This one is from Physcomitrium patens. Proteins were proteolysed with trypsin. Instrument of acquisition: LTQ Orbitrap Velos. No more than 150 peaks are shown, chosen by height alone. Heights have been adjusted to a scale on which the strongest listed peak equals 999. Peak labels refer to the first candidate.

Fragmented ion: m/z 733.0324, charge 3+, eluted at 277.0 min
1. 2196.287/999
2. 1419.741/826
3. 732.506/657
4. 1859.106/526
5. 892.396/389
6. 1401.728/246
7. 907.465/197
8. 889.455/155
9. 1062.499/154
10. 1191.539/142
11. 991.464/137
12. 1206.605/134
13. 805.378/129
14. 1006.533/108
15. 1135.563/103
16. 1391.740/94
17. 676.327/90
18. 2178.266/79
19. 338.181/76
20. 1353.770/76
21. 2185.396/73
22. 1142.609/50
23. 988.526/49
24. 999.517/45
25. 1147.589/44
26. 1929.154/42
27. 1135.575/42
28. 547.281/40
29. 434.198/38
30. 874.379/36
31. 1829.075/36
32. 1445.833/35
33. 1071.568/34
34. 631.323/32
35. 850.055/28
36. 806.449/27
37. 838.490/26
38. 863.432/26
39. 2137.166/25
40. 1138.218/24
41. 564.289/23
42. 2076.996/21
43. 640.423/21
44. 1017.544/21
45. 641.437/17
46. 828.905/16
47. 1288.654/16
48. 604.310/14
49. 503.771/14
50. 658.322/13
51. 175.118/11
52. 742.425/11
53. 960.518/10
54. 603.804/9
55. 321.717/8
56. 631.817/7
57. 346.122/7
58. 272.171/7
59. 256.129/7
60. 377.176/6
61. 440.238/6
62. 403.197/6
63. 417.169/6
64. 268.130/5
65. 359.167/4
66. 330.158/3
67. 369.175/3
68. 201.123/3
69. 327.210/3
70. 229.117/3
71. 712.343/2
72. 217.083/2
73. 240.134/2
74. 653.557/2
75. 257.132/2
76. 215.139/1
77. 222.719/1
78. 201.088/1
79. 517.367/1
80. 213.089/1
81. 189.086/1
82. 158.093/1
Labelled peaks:
y1 +R	175.12
y3 +SD	377.18
y4 +G	434.20
y5 +I	547.28
y6 +E	676.33
y8 +SE	892.40
y9 +V	991.46
y10 +A	1062.50
y11 +E	1191.54
b4	564.29
b7 +IET	907.47
b8 +V	1006.53
b8^2	503.77
b9 +E	1135.58
b10 +A	1206.61
b10^2	603.80
y1-NH3	158.09
y3-H2O	359.17
y4-NH3	417.17
y8-H2O	874.38
b6-CH4SO	742.43
b7-H2O	889.46
b8-H2O	988.53
b10-CH4SO	1142.61
b11-NH3	1288.65
int. SEE	346.12
Match: M(ox)RFLIETVEAVSEEIGSDR
How sure: high
Modifications: oxidation on M1
Molecular formula: C93H153N25O34S
Monoisotopic mass: 2196.0732 Da
Precursor error: +1.0 ppm
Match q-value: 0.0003
From protein: NADH:flavin oxidoreductase/NADH oxidase N-terminal domain-containing protein (LOC112280418, A9RBD6)
Taxon: Physcomitrium patens